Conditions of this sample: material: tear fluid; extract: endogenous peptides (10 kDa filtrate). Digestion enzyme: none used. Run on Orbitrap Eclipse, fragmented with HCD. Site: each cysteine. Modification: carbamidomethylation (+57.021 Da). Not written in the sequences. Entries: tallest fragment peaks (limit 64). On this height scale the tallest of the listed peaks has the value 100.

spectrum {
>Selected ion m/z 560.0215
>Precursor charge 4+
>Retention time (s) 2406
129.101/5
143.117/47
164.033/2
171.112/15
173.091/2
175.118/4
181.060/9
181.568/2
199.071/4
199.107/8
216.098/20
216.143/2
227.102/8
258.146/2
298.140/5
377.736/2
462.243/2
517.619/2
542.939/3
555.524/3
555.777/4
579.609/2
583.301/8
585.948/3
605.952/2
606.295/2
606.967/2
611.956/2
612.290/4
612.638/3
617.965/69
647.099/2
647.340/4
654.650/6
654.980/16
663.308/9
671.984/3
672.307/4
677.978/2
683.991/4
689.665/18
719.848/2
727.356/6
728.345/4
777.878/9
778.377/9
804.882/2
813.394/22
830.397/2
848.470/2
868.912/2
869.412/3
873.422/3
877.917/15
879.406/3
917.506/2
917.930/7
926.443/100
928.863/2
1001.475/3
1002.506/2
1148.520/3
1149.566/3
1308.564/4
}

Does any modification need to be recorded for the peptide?
No reportable modification.

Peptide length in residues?
The peptide is 18 residues long.

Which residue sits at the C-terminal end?
It is arginine (R).

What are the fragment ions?
175.118 y1, 663.308 y9++, 727.356 y10++, 777.878 y11++, 813.394 y12++, 877.917 y13++, 926.443 y14++, 617.965 y14+++, 689.665 y16+++, 171.112 b2, 258.146 b3, 612.290 b6, 873.422 y6-NH3, 1001.475 y7-NH3, 1308.564 y9-NH3, 804.882 y12-NH3++, 868.912 y13-H2O++, 869.412 y13-NH3++, 917.930 y14-NH3++, 143.117 a2, 555.524 p-H2O++++, 555.777 p-NH3++++, 173.091 internal AT, 199.107 internal PE-CO, 216.098 internal SQ, 227.102 internal PE, 298.140 internal PEA, 778.377 y11++ M+1

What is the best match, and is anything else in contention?
AVSQPEATKCFQWQRNMR [99%]

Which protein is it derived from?
Lactotransferrin (LTF, P02788), residues 29 to 46.